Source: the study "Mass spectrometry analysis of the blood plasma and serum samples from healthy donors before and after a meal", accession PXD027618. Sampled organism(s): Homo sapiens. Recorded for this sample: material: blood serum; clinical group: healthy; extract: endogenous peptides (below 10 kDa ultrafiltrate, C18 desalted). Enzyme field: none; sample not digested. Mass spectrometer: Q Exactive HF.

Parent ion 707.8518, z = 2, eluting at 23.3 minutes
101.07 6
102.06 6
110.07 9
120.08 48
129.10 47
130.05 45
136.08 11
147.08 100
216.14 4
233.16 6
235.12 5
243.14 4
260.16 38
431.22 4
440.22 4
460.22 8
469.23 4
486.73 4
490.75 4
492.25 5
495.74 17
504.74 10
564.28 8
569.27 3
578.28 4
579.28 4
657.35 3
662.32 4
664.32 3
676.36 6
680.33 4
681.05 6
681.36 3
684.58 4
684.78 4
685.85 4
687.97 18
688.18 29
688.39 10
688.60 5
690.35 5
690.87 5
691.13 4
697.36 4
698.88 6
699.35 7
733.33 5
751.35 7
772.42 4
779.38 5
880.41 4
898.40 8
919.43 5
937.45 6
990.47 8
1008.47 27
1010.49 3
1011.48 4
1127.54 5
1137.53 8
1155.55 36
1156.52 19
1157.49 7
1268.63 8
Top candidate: (ac)-SKPHSEAGTAFIQ, strong, 85% / SK(ac)PHSEAGTAFIQ, very weak, 15%
Too few site-determining ions to place the modification firmly.
Monoisotopic mass: 1413.6888 Da
Precursor error: +0.1 ppm
Share of listed intensity explained: 60%
Bonds covered: 8 of 12
From protein: Pyruvate kinase PKM (PKM, P14618)
Fragment ions, assuming the first:
101.07 6 imm. Q
102.06 6 a1
110.07 9 imm. H
120.08 48 imm. F
129.10 47 unassigned
130.05 45 b1
136.08 11 unassigned
147.08 100 y1
216.14 4 unassigned
233.16 6 unassigned
235.12 5 PH internal
243.14 4 y2-NH3
260.16 38 y2
431.22 4 unassigned
440.22 4 unassigned
460.22 8 b9-H2O^2
469.23 4 b9^2
486.73 4 unassigned
490.75 4 unassigned
492.25 5 b4
495.74 17 b10-H2O^2
504.74 10 b10^2
564.28 8 unassigned
569.27 3 b11-H2O^2
578.28 4 b11^2
579.28 4 y11^2
657.35 3 unassigned
662.32 4 unassigned
664.32 3 unassigned
676.36 6 unassigned
680.33 4 unassigned
681.05 6 unassigned
681.36 3 unassigned
684.58 4 unassigned
684.78 4 unassigned
685.85 4 unassigned
687.97 18 unassigned
688.18 29 unassigned
688.39 10 unassigned
688.60 5 unassigned
690.35 5 y7-NH3
690.87 5 unassigned
691.13 4 unassigned
697.36 4 unassigned
698.88 6 unassigned
699.35 7 unassigned
733.33 5 unassigned
751.35 7 unassigned
772.42 4 unassigned
779.38 5 b7
880.41 4 unassigned
898.40 8 unassigned
919.43 5 b9-H2O
937.45 6 b9
990.47 8 b10-H2O
1008.47 27 b10
1010.49 3 unassigned
1011.48 4 unassigned
1127.54 5 unassigned
1137.53 8 b11-H2O
1155.55 36 b11
1156.52 19 unassigned
1157.49 7 unassigned
1268.63 8 b12